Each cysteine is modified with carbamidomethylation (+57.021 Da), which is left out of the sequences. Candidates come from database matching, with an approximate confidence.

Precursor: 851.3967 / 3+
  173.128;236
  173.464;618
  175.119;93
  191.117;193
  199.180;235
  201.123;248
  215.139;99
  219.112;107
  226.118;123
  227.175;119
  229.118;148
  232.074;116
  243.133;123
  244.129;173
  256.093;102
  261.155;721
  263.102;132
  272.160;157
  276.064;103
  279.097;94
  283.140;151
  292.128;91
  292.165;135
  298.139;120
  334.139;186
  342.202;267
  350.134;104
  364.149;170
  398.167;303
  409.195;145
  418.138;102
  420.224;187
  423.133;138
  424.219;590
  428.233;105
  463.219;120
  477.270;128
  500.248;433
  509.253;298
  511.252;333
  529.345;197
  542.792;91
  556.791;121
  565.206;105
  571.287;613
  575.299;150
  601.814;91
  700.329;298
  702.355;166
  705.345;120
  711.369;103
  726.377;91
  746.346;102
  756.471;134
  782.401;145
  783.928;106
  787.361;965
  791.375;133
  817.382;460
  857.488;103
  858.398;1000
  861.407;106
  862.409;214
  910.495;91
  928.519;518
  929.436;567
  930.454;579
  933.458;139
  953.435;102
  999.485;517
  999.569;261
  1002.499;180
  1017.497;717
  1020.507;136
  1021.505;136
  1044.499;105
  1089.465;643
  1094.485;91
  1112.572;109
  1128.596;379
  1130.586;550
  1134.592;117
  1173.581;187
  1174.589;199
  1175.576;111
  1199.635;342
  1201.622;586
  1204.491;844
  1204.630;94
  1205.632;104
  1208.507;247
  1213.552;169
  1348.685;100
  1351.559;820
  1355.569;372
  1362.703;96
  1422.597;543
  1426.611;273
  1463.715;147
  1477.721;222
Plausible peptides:
1. AGYKPGQDISIAFDCAASEFYNK (99%)
Modifications: only the fixed ones
Theoretical neutral mass: 2551.1689 Da
Precursor mass error: -0.3 ppm
Cleavages seen: 16 of 22
Precursor neutral mass: 2551.168 Da
Residues the ladder does not order: A1-Y3, P5-Q7, I9-S10, N22-K23
Peak assignments: y7 = 858.398 | y6 = 787.361 | y10 = 1204.491 | y11 = 1351.559 | y2 = 261.155 | b10 = 1017.497 | y9 = 1089.465 | y4 = 571.287 | y3 = 424.219 | b12 = 1201.622 | y8 = 929.436 | b11 = 1130.586 | y12 = 1422.597 | b10-H2O = 999.485 | b8 = 817.382 | b5-NH3 = 500.248 | internal PGQDI = 511.252 | internal PGQD = 398.167 | y5 = 700.329 | b10^2 = 509.253 | internal IS = 201.123 | internal IS-CO = 173.128 | internal AF-CO = 191.117 | b4 = 420.224 | internal AFD = 334.139 | y2-NH3 = 244.129 | internal SEF = 364.149 | b7 = 702.355 | internal SIA = 272.160 | internal PGQ = 283.140 | internal DI = 229.118 | b14 = 1463.715 | b8^2 = 409.195 | internal FDC = 423.133 | internal YK = 292.165 | internal FD = 263.102 | b11-H2O^2 = 556.791 | internal CA = 232.074 | b11-H2O = 1112.572 | internal AF = 219.112 | internal DC = 276.064 | internal DCAA = 418.138 | b13 = 1348.685 | b3 = 292.128

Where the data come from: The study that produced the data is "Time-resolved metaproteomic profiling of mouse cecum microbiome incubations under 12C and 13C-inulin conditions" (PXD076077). Digest: trypsin. Fragment spectra were generated by HCD and measured on Orbitrap Fusion.